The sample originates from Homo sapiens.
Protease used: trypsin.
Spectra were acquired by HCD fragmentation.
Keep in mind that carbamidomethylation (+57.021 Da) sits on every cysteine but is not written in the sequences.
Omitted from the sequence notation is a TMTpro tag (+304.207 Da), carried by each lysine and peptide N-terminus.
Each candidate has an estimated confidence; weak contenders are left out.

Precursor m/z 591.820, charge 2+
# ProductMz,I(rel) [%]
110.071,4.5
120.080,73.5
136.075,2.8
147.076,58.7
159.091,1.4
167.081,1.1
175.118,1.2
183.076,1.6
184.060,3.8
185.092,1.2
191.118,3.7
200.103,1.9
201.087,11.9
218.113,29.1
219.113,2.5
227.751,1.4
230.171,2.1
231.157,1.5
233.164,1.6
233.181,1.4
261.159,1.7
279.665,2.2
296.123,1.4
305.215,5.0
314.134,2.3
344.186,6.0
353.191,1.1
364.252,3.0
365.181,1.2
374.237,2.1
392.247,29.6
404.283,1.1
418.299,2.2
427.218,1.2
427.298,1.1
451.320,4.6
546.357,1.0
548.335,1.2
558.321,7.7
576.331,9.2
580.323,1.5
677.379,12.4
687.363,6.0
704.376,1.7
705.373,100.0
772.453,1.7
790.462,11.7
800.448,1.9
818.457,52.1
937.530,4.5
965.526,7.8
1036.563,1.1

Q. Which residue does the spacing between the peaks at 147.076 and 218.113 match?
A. Measured gap 71.037 versus residue mass 71.037: a match to alanine (A).

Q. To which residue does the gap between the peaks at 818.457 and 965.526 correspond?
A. gap=147.069; residue=phenylalanine (F); residue mass=147.068

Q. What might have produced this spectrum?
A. SPSELFAQ
Chance of being right: 0.99
Alternative assignments: none found

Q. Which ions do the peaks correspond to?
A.
147.076: y1
218.113: y2
365.181: y3
392.247: b1
576.331: b3
705.373: b4
818.457: b5
965.526: b6
1036.563: b7
200.103: y2-18
201.087: y2-17
558.321: b3-18
687.363: b4-18
800.448: b5-18
364.252: a1
548.335: a3
677.379: a4
790.462: a5
937.530: a6
167.081: int. PS-18
185.092: int. PS
191.118: int. FA-28
219.113: int. FA
233.164: int. LF-28
261.159: int. LF
296.123: int. PSE-18
314.134: int. PSE
427.218: int. PSEL
120.080: immonium F
305.215: whole tag

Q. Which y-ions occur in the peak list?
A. y1, y2 and y3.

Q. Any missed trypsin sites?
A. Missed cleavages: none.

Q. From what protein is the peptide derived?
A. Thyroid hormone receptor-associated protein 3 (THRAP3, Q9Y2W1), residues 622 to 629.

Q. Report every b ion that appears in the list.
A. b1, b3, b4, b5, b6 and b7.